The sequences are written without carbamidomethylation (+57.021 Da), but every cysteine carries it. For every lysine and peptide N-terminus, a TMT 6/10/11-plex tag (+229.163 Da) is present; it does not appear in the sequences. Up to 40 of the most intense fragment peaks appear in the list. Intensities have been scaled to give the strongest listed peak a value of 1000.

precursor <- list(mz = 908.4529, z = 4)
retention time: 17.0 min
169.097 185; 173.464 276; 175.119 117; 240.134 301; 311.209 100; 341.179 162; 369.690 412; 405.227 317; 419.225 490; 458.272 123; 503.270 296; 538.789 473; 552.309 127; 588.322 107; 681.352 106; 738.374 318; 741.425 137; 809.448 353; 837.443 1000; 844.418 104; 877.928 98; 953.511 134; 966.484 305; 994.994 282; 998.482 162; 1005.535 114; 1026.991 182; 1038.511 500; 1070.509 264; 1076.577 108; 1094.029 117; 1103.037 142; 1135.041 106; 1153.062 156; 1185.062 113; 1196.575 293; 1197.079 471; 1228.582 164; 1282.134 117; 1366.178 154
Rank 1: QGHEGVPAAVSTQSGPGSGAGRPSPDEM[Oxidation]PSVPVSR
Conf.: 0.90
Close rivals: nothing close
Monoisotopic mass: 3629.7695 Da
Cleavages seen: 15 of 34
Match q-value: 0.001
Source protein: Putative ER to golgi transport protein (CTHT_0017030, G0S2F3)
Protein positions: 147-181
Protein's organism: Chaetomium thermophilum
Measured neutral mass: 3629.782 Da
Fragment ions:
837.443 → b6
1038.511 → y22-CH4SO^2
419.225 → b6^2
538.789 → b9^2
1197.079 → y25-CH4SO^2 M+1
369.690 → b5^2
809.448 → a6
738.374 → b5
966.484 → y20-CH4SO^2
240.134 → int PAA
503.270 → b8^2
1196.575 → y25-CH4SO^2
994.994 → y21-CH4SO^2
1070.509 → y22^2
169.097 → int PA
1026.991 → y21^2
1228.582 → y25^2
341.179 → b4^2
998.482 → y20^2
1153.062 → y24-CH4SO^2
741.425 → y7
953.511 → y9-CH4SO
552.309 → b3
458.272 → y4
175.119 → y1
1005.535 → b8
1185.062 → y24^2
1076.577 → b9
588.322 → b10^2
681.352 → b4
877.928 → y17^2

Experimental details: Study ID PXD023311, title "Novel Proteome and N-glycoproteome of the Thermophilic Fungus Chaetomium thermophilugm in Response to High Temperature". The biological source of the sample is Thermochaetoides thermophila. The protein sample was treated with trypsin for digestion. Run on Q Exactive Plus, fragmented with HCD.